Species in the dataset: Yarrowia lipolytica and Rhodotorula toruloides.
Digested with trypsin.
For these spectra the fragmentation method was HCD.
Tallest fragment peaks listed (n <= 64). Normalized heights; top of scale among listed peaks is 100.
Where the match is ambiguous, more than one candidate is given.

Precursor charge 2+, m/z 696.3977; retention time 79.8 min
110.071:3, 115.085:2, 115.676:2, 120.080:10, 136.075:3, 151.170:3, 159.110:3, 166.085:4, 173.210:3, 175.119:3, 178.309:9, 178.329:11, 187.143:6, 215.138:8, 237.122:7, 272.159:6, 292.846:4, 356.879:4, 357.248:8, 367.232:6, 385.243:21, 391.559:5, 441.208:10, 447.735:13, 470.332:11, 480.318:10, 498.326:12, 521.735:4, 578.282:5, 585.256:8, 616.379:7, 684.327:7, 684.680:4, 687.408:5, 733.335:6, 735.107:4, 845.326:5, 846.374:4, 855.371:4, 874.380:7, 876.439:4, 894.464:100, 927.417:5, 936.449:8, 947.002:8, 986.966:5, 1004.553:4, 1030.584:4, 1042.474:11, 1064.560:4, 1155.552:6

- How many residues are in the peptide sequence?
  Its length is 14 residues.

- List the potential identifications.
  ITLGIPIVGSPSTH, 99%

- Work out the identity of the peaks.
  894.464 y9; 385.243 b4; 447.735 y9^2; 498.326 b5; 470.332 a5; 480.318 b5-18; 441.208 y4; 215.138 b2; 585.256 y6; 357.248 a4; 684.327 y7; 367.232 b4-18; 272.159 internal-TLG; 187.143 a2; 1064.560 y11; 110.071 immonium H

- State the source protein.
  Alpha/beta hydrolase family protein (Rt10032_c14g5230, A0A511KLG0, Rhodotorula toruloides), residues 198 to 211 (other genes whose proteins hold it: 1).

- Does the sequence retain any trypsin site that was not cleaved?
  None were missed.